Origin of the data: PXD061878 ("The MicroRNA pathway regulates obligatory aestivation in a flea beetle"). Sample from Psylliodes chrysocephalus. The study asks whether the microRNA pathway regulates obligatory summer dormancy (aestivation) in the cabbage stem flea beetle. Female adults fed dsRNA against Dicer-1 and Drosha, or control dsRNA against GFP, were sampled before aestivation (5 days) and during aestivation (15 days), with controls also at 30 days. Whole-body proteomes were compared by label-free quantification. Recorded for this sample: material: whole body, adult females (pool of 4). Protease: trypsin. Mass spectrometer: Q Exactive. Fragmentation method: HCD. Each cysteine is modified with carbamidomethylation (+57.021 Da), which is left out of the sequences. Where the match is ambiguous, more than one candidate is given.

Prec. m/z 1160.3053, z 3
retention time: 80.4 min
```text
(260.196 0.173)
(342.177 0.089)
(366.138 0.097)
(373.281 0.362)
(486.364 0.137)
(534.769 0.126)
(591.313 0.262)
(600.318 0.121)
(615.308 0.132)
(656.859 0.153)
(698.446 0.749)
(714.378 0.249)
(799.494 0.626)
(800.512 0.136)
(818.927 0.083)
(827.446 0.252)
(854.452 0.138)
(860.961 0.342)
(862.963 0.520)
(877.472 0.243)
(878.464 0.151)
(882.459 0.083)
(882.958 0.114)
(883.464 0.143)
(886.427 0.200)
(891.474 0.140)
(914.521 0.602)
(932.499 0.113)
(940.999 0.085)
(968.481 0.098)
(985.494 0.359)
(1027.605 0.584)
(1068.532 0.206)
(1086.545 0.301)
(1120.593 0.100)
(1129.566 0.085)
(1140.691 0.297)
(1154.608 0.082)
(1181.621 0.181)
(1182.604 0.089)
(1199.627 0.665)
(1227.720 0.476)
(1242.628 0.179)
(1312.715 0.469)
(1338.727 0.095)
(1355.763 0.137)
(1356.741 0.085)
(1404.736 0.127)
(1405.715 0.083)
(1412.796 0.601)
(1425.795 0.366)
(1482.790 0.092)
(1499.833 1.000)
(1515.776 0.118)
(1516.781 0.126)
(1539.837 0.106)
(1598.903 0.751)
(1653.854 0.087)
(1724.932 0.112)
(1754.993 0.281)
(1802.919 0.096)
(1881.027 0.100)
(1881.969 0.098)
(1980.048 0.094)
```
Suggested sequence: KTQQEVGDVTILLNNAGVVSGQSLLDTPDILIK
Estimated probability: 99%
Elemental formula: C152H260N40O52
Theoretical neutral mass: 3477.8930 Da
Precursor error: +0.3 ppm
Bond coverage: 24 of 32
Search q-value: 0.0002
From protein: Uncharacterized protein (PSYICH_LOCUS14317, A0A9P0GLI4)
Location: 121-153
Taxon: Psylliodes chrysocephalus
Observed mass: 3477.894 Da
Labelled peaks: 260.196: y2, 342.177: internal-LNN, 373.281: y3, 486.364: y4, 534.769: b10-H2O^2+, 591.313: b11-H2O^2+, 600.318: b11^2+, 615.308: b5, 656.859: b12^2+, 698.446: y6, 714.378: b6, 799.494: y7, 818.927: b15-NH3^2+, 827.446: b15^2+, 854.452: b16-NH3^2+, 862.963: b16^2+, 882.958: b17-NH3^2+, 883.464: b17-NH3^2+ M+1, 886.427: b8, 891.474: b17^2+, 914.521: y8, 932.499: b18-NH3^2+, 940.999: b18^2+, 985.494: b9, 1027.605: y9, 1068.532: b10-H2O, 1086.545: b10, 1140.691: y10, 1181.621: b11-H2O, 1182.604: b11-NH3, 1199.627: b11, 1227.720: y11, 1312.715: b12, 1412.796: y13, 1425.795: b13, 1499.833: y14, 1539.837: b14, 1598.903: y15, 1724.932: b16, 1754.993: y17